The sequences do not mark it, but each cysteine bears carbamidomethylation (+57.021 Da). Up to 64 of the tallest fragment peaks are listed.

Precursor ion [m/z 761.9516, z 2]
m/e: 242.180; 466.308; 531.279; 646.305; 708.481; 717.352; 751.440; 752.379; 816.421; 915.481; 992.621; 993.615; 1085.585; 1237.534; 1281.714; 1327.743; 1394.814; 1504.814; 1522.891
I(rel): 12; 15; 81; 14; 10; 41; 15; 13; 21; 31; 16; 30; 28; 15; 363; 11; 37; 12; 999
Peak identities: p 1522.891; y13 1281.714; y5 531.279; y7 717.352; y14 1394.814; y9 915.481; y11 1085.585; y8 816.421; b10 992.621; internal-PVGLV 466.308; y6 646.305
Match: KIPVGLVVADPDTAK
Confidence: very high
Modifications: none; Explained intensity: 93%; Bond coverage: 8 of 14; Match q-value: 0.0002; Neutral mass: 1521.889 Da; Order not fixed by the main ion series: P3-V4, G5-L6, P11-K15

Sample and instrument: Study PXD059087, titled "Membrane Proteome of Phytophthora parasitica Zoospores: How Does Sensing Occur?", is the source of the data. Sample species: Phytophthora nicotianae. Sample details: material: zoospore flagella membrane fraction; time: zoospore stage; medium: V8 liquid medium, then 2% water agar for 7 days, zoospores released in water; extract: membrane-enriched (Mem-PER), SDS-PAGE gel band in-gel tryptic digest. The digesting enzyme was trypsin. MS instrument: timsTOF Pro.